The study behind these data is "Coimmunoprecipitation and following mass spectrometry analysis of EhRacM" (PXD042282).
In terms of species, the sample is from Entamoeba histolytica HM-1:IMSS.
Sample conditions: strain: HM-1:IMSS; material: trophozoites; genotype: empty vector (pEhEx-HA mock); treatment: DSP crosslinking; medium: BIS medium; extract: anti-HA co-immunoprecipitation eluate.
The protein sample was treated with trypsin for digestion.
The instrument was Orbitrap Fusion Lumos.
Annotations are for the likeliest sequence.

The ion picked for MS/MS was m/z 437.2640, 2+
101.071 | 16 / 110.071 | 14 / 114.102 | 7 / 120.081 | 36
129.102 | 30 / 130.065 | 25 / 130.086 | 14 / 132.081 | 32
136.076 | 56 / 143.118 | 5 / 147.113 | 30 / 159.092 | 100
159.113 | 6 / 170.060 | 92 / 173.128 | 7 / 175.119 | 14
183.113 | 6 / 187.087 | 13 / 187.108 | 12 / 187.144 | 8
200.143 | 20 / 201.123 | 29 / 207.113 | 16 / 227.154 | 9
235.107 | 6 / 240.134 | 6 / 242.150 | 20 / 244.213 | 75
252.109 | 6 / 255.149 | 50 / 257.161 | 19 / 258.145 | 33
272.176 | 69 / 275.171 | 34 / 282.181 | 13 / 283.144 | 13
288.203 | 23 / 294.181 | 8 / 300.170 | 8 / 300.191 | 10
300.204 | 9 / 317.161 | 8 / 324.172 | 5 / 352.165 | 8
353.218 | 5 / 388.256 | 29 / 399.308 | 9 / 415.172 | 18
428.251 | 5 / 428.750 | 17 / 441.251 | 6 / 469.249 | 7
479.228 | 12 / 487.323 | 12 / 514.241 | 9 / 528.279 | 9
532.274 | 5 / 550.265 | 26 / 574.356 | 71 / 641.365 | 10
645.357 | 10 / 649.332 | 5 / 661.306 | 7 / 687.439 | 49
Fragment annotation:
y1 +K 147.113
y2 +Q 275.171
y3 +I 388.256
y4 +V 487.323
y5 +S 574.356
y6 +L 687.439
b2 +WL 300.170
y1-H2O 129.102
y1-NH3 130.086
y2-H2O 257.161
y2-NH3 258.145
a2 272.176
precursor-NH3 2+ 428.750
internal LSV-H2O 282.181
internal LSV 300.191
internal SVIQ 428.251
immonium Q 101.071
immonium W 159.092
Top candidate: WLSVIQK
ID confidence: 99%
Modifications: none
Elemental formula: C42H68N10O10
Error: +1.7 ppm
Matched intensity: 42%
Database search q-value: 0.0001
From protein: DSBA-like thioredoxin domain-containing protein (EHI_002140, C4M817)
Position in protein: 199-205
Organism: Entamoeba histolytica
Observed mass: 872.513 Da
Order not fixed by the main ion series: none